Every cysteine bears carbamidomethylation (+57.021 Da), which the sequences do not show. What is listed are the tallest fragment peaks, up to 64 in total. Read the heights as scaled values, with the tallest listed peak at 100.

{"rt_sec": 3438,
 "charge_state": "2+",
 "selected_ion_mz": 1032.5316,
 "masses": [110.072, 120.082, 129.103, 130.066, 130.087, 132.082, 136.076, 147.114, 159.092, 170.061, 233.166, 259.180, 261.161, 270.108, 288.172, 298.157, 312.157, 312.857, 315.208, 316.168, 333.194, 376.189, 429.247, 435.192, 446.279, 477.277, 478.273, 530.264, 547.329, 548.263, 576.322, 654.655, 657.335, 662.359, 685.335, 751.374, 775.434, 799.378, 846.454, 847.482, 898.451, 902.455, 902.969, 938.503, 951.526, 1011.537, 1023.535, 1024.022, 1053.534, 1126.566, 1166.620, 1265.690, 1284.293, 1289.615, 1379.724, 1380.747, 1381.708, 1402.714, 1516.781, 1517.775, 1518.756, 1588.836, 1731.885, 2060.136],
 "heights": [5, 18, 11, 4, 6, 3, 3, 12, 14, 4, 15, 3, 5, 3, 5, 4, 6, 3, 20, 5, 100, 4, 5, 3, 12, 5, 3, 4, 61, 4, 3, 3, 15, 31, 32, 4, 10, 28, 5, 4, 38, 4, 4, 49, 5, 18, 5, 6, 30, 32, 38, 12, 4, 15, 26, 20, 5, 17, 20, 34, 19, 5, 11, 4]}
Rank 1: FIDTAHNVIDYIDTIWK
Certainty: near certain
PTMs: none | Precursor mass error: +5.9 ppm | Matched intensity: 83% | Bonds covered: 14 of 16 | Protein: Carnosine N-methyltransferase (CARNMT1, Q8N4J0) | Protein positions: 314-330 | Taxon: Homo sapiens | Measured neutral mass: 2063.049 Da | Order taken from the database: F1-I2, T4-A5
Peaks accounted for:
333.19 y2
547.33 y4
938.50 y7
1166.62 y9
898.45 b8
1517.78 y12 iso1
685.34 b6
1126.57 b10
662.36 y5
1053.53 y8
799.38 b7
1379.72 y11
1516.78 y12
1011.54 b9
120.08 imm F
1402.71 b12
1289.62 b11
657.34 a6
233.17 a2
159.09 imm W
1265.69 y10
147.11 y1
446.28 y3
129.10 y1-H2O
1731.89 b15
775.43 y6
1024.02 parent-NH3++
130.09 y1-NH3
1023.54 parent-H2O++
261.16 b2
110.07 imm H
429.25 y3-NH3
316.17 y2-NH3
530.26 b5-H2O
376.19 b3
902.46 y15++
136.08 imm Y

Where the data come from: The biological material was derived from Homo sapiens. Ion dissociation was performed by HCD.